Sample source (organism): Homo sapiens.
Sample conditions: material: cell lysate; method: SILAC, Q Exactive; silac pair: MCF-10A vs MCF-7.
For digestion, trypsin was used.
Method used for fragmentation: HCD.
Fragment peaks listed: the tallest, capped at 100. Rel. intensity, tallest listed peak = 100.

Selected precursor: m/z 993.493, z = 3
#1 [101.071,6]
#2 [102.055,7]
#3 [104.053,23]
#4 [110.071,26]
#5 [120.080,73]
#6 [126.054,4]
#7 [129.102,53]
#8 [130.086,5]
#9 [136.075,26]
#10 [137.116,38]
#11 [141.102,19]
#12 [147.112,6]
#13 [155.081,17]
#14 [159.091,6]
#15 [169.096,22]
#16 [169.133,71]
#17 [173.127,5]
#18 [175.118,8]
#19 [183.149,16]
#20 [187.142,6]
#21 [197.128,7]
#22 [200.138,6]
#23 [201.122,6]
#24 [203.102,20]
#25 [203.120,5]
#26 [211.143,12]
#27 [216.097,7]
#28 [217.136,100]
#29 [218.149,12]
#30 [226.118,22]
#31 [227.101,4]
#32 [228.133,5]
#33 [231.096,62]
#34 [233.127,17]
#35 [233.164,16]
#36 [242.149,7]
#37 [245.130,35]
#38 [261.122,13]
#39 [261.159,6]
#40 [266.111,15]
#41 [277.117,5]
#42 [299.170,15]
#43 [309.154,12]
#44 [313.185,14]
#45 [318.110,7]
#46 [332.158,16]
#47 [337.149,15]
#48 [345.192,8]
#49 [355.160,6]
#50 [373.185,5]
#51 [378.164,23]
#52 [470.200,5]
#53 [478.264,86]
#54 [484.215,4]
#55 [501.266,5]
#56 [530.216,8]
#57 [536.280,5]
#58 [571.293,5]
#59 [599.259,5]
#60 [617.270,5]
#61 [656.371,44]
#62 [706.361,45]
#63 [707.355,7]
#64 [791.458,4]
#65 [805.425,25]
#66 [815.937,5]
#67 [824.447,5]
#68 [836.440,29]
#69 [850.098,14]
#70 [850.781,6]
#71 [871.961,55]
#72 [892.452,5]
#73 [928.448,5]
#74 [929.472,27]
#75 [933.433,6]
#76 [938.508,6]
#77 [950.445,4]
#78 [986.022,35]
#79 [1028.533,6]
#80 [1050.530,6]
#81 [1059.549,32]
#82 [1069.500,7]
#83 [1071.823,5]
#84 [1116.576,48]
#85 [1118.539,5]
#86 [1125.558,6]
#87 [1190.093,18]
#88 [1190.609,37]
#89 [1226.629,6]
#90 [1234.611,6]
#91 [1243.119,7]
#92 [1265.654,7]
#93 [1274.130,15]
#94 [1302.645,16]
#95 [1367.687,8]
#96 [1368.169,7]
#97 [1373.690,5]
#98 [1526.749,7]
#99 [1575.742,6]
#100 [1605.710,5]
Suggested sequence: IMEGPAFNFLDAPAVRVTGADVPMPYAK as its M+1 isotope (likely); else IMEGPAFN[Deamidated]FLDAPAVRVTGADVPMPYAK (long shot)
Organism: Homo sapiens
Observed mass: 2977.457 Da (M+1 peak)
Peak identities under the best match: 102.055 immonium E, 104.053 immonium M, 120.080 immonium F, 129.102 y1-H2O, 130.086 y1-NH3, 136.075 immonium Y, 141.102 int. PA-CO, 147.112 y1, 155.081 int. GP, 169.096 int. PA, 169.133 int. VP-CO, 197.128 int. VP, 200.138 y2-H2O, 201.122 y2-NH3, 217.136 a2, 218.149 y2, 226.118 int. GPA, 233.127 int. PY-CO, 233.164 int. FL-CO, 245.130 b2, 261.122 int. PY, 261.159 int. FL, 318.110 int. MEG, 332.158 int. PYA, 355.160 int. EGPA, 373.185 int. GPAF, 478.264 y4, 706.361 y6, 805.425 y7, 836.440 y16^2+, 871.961 y17^2+, 929.472 y18^2+, 986.022 y19^2+, 1050.530 y20-H2O^2+, 1059.549 y20^2+, 1116.576 y21^2+, 1190.093 y22^2+, 1265.654 y24-NH3^2+, 1274.130 y24^2+, 1302.645 y25^2+